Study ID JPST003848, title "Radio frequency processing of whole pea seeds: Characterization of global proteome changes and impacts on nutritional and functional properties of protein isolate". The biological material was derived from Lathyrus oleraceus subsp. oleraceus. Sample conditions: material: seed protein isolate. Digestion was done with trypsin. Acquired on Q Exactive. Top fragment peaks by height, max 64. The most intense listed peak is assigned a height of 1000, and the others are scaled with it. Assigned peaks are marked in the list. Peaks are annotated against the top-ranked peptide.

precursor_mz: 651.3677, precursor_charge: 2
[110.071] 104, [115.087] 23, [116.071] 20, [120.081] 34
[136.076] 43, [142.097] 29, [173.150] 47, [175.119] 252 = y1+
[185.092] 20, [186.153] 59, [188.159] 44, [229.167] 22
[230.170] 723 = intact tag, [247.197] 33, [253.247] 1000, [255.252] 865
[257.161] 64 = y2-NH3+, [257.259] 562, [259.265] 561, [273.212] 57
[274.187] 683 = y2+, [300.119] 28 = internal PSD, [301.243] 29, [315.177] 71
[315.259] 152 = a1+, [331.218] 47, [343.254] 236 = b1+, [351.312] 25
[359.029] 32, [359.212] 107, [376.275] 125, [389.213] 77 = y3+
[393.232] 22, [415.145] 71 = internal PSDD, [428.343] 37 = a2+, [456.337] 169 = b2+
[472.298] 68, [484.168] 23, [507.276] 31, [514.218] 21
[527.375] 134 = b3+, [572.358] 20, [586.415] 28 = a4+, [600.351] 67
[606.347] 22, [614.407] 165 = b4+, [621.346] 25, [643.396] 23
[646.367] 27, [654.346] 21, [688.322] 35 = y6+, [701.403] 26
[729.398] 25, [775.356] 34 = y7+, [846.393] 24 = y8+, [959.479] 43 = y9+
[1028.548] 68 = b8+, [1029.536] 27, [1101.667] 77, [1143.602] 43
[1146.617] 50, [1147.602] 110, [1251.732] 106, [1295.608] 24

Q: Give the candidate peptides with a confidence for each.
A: [+229.1629]-LLASPSDDVR
ID confidence: 99%

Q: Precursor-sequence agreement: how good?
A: The calculated m/z is 651.3668, so the error is +1.4 ppm.